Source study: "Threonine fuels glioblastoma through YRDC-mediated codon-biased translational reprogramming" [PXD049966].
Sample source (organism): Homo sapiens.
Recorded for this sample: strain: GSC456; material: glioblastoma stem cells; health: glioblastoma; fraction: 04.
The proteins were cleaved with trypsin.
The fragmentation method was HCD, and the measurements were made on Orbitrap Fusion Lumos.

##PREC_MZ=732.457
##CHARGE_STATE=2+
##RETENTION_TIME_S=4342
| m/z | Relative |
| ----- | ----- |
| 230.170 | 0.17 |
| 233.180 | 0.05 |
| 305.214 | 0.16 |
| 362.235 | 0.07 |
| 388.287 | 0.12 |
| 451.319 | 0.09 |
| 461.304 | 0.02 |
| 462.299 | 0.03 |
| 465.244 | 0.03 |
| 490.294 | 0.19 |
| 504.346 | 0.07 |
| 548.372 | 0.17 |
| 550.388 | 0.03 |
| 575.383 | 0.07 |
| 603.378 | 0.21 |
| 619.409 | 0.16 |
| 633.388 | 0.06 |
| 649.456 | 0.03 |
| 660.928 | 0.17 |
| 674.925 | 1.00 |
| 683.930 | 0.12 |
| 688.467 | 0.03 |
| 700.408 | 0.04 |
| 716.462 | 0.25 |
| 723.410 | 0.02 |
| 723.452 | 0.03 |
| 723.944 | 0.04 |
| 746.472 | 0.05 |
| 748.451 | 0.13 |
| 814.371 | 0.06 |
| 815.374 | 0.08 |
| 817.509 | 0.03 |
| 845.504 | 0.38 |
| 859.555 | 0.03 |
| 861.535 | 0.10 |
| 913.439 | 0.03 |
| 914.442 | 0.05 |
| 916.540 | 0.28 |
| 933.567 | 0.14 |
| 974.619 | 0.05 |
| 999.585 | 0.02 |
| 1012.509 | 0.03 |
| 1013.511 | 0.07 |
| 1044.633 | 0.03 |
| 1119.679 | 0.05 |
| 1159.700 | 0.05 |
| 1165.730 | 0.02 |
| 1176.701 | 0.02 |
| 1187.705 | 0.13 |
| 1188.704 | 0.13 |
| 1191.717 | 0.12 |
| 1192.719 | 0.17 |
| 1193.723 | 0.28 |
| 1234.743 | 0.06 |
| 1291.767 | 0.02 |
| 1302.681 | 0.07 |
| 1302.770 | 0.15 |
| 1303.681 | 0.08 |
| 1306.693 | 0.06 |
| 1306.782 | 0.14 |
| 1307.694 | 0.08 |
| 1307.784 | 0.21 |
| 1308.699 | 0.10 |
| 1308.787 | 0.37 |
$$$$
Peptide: [+304.2071]-GQLLEAK[+304.2071]P, secure, 99%
Modified residues: a TMTpro tag on the N-terminus and a TMTpro tag on K7
Monoisotopic mass: 1462.9005 Da
Measured neutral mass: 1462.899 Da
Stretches of unproven order: none
Marked peaks:
674.925	b7++
845.504	b5
916.540	b6
716.462	b4
603.378	b3
490.294	b2
548.372	y2
305.214	intact tag
619.409	y3
748.451	y4
861.535	y5
362.235	b1
575.383	a3
504.346	AK[+304.2071] internal
633.388	EAK[+304.2071] internal
974.619	y6
746.472	LEAK[+304.2071] internal
723.944	p-NH3++
688.467	a4
817.509	a5
462.299	a2
723.452	p-H2O++